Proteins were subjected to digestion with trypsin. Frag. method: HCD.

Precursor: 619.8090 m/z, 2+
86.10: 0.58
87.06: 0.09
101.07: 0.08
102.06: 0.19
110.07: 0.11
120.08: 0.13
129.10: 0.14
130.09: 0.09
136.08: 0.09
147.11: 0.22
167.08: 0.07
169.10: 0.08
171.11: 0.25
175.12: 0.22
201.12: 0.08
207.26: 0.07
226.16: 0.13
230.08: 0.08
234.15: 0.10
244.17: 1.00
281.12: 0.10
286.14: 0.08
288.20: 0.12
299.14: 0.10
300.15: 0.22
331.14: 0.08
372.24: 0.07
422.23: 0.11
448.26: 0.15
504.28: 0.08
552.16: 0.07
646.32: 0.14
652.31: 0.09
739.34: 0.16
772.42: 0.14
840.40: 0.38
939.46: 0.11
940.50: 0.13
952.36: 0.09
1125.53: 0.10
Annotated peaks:
86.10 immonium L/I
840.40 y8+
171.11 b2+
147.11 y1+
300.15 b3+
102.06 immonium E
739.34 y7+
129.10 y1-H2O+
939.46 y9+
422.23 y4+
1125.53 y11+
234.15 y2+
130.09 y1-NH3+
652.31 y6+
286.14 internal GEV
Putative IDs:
* IGEVTSTESTSK: very strong
Mods: none
Elemental formula: C50H87N13O23
Calculated monoisotopic mass: 1237.6038 Da
Explained intensity: 45%
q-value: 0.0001
Order not shown by the fragments: T7-E8, S9-T10